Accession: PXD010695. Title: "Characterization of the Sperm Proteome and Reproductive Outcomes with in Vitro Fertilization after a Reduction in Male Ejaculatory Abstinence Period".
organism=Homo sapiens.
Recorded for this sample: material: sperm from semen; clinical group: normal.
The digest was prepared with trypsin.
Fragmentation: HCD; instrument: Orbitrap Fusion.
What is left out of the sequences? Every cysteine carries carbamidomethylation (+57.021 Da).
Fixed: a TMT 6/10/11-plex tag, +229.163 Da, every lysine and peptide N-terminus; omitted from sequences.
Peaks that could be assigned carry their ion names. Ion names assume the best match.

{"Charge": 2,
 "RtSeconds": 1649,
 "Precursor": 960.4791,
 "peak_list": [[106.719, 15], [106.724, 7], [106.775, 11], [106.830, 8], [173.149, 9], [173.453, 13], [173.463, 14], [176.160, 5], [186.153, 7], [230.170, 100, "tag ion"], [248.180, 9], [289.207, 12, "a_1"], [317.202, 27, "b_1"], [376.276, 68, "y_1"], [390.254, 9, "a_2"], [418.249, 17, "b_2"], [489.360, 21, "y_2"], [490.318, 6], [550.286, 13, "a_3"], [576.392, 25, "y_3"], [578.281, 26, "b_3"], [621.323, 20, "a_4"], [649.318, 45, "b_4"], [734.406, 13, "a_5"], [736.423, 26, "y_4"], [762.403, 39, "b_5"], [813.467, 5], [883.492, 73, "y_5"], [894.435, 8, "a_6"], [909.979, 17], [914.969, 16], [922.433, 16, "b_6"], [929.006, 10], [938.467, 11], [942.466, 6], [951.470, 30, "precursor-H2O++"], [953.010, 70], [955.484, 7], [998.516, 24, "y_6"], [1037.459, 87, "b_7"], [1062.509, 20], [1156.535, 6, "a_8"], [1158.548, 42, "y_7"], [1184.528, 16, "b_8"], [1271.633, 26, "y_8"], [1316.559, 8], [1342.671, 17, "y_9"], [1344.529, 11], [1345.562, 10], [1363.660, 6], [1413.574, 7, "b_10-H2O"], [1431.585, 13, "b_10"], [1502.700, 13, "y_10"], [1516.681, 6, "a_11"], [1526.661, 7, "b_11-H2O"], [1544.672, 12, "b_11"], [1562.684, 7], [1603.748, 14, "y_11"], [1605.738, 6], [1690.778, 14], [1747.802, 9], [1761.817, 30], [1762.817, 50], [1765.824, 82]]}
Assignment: STCALCDFCSLK (0.99)
Modified residues: only the fixed ones | Calculated monoisotopic mass: 1918.9357 Da | Precursor error: +4.2 ppm | Intensity explained: 64% | Cleavages seen: 11 of 11 | Species: Homo sapiens